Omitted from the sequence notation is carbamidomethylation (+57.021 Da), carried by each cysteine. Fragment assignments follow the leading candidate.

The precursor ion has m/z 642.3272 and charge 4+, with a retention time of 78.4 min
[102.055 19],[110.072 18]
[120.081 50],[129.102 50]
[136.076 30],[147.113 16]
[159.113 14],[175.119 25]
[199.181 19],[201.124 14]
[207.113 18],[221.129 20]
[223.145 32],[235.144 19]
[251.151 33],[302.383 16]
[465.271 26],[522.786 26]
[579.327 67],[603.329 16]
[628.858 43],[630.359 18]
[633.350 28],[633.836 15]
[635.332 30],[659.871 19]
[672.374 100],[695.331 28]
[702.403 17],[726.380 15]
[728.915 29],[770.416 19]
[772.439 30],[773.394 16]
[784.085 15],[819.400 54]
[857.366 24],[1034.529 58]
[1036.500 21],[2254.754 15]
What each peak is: 102.055 a1, 110.072 imm. H, 120.081 imm. F, 136.076 imm. Y, 175.119 y1, 201.124 int SL, 465.271 y8 2+, 522.786 y9 2+, 579.327 y10 2+, 603.329 y4, 628.858 y11 2+, 672.374 y12 2+, 702.403 y5, 728.915 y13 2+, 772.439 y14 2+, 857.366 b8-H2O
Peptide: ESESQKGEFSLSVLDGAVVKHYR selected as M+1
Reliability: high
Modifications: none
Monoisotopic mass: 2564.2871 Da
Precursor neutral mass: 2565.280 Da (M+1 peak)
Residues whose order the peaks leave open: E1-F9, G16-V18, K20-Y22

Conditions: Material from Homo sapiens was analysed. Conditions of this sample: material: cultured breast cancer cells. The protease used was trypsin. Precursors were fragmented using HCD.